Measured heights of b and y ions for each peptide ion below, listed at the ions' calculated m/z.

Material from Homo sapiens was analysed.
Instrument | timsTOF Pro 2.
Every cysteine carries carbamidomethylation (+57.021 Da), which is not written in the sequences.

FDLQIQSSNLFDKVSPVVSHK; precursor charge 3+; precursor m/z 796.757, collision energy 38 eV
263.103 100.0 <b2>
284.172 41.7 <y2>
285.174 26.4 <y5^2>
371.204 80.2 <y3>
376.187 72.5 <b3>
470.272 28.6 <y4>
490.798 69.2 <y9^2>
504.245 71.4 <b4>
548.311 27.5 <y10^2>
617.329 68.1 <b5>
621.846 49.4 <y11^2>
666.393 41.7 <y6>
753.425 27.5 <y7>
778.925 30.8 <y14^2>
822.441 12.1 <y15^2>
832.420 24.2 <b7>
852.494 31.9 <y8>
886.471 67.0 <y16^2>
919.452 29.7 <b8>
943.013 26.4 <y17^2>
980.589 12.1 <y9>
1007.042 60.4 <y18^2>
1063.584 29.7 <y19^2>
1095.616 24.2 <y10>
1121.097 70.3 <y20^2>
1121.579 54.9 <b20^2>
1242.684 28.6 <y11>
1293.647 25.3 <b11>
1355.768 25.3 <y12>
1536.769 11.0 <b13>

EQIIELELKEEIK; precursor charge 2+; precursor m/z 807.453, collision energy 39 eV
258.108 46.5 <b2>
371.193 26.7 <b3>
518.282 10.9 <y4>
613.319 47.5 <b5>
646.377 100.0 <y5>
726.403 11.9 <b6>
888.504 9.9 <y7>
1001.588 40.6 <y8>
1243.714 11.9 <y10>
1356.798 24.8 <y11>

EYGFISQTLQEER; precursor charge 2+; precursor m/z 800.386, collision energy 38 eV
293.113 30.6 <b2>
304.162 34.1 <y2>
350.135 52.9 <b3>
433.204 25.9 <y3>
497.203 72.9 <b4>
561.263 52.9 <y4>
610.287 12.9 <b5>
674.347 27.1 <y5>
775.394 17.7 <y6>
903.453 24.7 <y7>
990.485 61.2 <y8>
1039.510 12.9 <b9>
1103.569 100.0 <y9>
1250.638 37.6 <y10>
1307.659 11.8 <y11>

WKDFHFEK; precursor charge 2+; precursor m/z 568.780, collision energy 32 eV
276.155 100.0 <y2>
315.182 36.8 <b2>
423.224 73.5 <y3>
430.208 88.2 <b3>
560.283 51.5 <y4>
707.351 61.8 <y5>
714.336 30.9 <b5>
822.378 83.8 <y6>
861.404 16.2 <b6>
950.473 33.8 <y7>
990.447 14.7 <b7>

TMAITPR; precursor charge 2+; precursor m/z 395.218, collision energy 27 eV
272.172 8.5 <y2>
304.133 4.2 <b3>
373.219 13.5 <y3>
486.303 14.6 <y4>
557.341 100.0 <y5>
688.381 1.9 <y6>

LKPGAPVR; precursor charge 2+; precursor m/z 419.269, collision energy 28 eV
242.186 9.3 <b2>
371.240 11.9 <y3>
442.277 14.1 <y4>
499.299 37.0 <y5>
596.352 100.0 <y6>